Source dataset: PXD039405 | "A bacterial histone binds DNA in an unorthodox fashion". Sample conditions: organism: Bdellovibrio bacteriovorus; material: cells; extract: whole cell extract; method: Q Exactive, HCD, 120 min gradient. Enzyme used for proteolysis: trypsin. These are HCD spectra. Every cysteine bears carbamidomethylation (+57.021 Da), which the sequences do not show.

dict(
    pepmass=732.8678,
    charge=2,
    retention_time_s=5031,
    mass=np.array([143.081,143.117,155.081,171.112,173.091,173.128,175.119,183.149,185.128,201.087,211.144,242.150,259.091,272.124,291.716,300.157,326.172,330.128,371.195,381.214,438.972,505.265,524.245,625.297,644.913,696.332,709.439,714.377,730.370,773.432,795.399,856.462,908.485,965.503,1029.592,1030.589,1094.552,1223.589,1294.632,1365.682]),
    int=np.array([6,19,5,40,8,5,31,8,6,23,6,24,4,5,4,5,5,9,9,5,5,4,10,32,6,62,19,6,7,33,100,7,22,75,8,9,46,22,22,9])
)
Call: VAAEEGIVATAYDR
Confidence in the match: 0.99
Formula: C63H101N17O23
Calculated monoisotopic mass: 1463.7256 Da
Precursor error: -3.1 ppm
Share of listed intensity explained: 81%
Bonds covered: 11 of 13
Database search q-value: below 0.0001
Observed mass: 1463.721 Da
Marked peaks: y7 (795.399); y9 (965.503); y6 (696.332); y10 (1094.552); b2 (171.112); y5 (625.297); y1 (175.119); b3 (242.150); internal-AE (201.087); y11 (1223.589); y8 (908.485); y12 (1294.632); a2 (143.117); y4 (524.245); b4 (371.195); internal-AEE (330.128); y13 (1365.682); internal-AT (173.091); internal-AA (143.081); internal-AAE (272.124); internal-EGI (300.157); internal-AT-H2O (155.081); internal-EE (259.091)